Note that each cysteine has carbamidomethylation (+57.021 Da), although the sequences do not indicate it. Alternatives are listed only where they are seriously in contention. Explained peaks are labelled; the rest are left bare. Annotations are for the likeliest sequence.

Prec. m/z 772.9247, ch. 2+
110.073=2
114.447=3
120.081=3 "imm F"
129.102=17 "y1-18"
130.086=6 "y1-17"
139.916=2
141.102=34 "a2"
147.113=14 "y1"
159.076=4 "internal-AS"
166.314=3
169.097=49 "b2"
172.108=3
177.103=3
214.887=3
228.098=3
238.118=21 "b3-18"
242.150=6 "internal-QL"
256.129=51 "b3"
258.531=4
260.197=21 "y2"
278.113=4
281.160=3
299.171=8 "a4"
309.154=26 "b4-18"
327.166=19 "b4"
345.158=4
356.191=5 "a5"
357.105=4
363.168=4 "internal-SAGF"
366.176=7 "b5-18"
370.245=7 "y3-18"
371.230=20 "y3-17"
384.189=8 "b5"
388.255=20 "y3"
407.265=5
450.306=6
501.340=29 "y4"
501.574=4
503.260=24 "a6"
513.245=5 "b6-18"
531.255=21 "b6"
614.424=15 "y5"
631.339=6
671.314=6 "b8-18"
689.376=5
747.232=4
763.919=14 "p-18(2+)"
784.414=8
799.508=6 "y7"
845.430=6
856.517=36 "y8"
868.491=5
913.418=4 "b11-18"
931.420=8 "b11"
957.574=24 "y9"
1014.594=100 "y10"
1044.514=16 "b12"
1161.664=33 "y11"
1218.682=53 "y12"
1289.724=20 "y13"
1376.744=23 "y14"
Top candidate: PASAGFGTGGQLLQLK
ID confidence: secure, 99%
Next best: none close
Mods: none
Chemical formula: C69H113N19O21
Error: -0.6 ppm
Backbone bonds with an ion: 13 of 15
From protein: Nucleoporin p58/p45 (NUP58, Q9BVL2)
Protein's organism: Homo sapiens
Order taken from the database: P1-A2, G10-Q11

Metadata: Organism(s): Homo sapiens. Fragmented by HCD.